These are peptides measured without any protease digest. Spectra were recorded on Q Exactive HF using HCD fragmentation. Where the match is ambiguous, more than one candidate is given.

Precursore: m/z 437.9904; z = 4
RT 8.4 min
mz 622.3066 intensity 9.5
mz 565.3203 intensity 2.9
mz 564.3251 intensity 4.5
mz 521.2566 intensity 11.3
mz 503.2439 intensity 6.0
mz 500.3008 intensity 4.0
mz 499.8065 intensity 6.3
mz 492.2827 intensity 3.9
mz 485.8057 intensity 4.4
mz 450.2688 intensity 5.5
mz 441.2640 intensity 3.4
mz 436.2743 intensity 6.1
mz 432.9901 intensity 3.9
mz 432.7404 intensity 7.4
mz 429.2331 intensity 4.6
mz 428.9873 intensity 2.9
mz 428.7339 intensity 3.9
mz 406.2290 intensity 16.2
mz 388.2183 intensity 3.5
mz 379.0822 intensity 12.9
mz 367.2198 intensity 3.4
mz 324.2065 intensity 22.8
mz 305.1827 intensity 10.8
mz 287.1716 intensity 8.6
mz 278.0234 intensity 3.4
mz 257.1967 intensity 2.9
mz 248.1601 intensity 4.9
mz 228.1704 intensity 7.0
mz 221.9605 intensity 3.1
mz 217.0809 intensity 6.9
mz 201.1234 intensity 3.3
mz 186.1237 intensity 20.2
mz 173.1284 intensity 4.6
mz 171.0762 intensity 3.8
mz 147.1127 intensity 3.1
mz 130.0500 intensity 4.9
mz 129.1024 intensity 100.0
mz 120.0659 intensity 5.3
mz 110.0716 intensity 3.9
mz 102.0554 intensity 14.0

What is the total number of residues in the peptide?
The peptide is 17 residues long.

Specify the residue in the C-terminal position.
Threonine (T)

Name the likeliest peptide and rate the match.
#1 VKKEGGKATVETDTGKT [near certain, 99%]

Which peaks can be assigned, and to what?
y1 (120.0659), y2 (248.1601), y3 (305.1827), y4 (406.2290), y5 (521.2566), y6 (622.3066), b2 (228.1704), b9++ (450.2688), b10++ (499.8065), b11++ (564.3251), y1-H2O (102.0554), y3-H2O (287.1716), y4-H2O (388.2183), y5-H2O (503.2439), b9-H2O++ (441.2640)

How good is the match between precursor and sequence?
m/z calculated: 437.9902. Resulting error: +0.5 ppm.

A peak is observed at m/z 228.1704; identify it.
The identity of the m/z 228.1704 peak is b2: the first 2 residues (VK), charge 1+.

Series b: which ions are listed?
b2, b9, b10 and b11.